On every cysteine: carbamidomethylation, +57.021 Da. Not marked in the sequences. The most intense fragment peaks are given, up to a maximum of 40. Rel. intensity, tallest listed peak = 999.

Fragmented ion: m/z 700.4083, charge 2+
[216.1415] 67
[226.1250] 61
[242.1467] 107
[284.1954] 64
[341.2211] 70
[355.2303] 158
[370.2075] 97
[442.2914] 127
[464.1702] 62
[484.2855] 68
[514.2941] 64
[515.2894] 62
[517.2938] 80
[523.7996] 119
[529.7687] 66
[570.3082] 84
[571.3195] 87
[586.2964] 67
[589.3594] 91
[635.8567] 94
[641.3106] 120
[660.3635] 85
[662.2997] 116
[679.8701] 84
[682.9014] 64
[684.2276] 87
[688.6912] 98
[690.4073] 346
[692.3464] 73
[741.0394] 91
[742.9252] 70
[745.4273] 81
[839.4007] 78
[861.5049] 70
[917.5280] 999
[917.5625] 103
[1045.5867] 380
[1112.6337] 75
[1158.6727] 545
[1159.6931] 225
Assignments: 589.3594 is y5 | 690.4073 is y6 | 917.5280 is y9 | 1045.5867 is y10 | 1158.6727 is y11 | 242.1467 is b2 | 355.2303 is b3 | 514.2941 is y10-H2O++ | 571.3195 is y11-NH3++ | 370.2075 is int. QLQ
Call: IQLQGGITSITLR
Assignment confidence: 0.99
Molecular formula: C61H110N18O19 | Calculated mass: 1398.8195 Da | Error: -12.4 ppm | Bond coverage: 5 of 12 | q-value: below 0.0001 | Measured neutral mass: 1398.802 Da

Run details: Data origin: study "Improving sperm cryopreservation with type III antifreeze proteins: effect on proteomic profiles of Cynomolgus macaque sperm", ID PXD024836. The proteins had been digested by trypsin. The mass spectrometer used for acquisition was timsTOF Pro.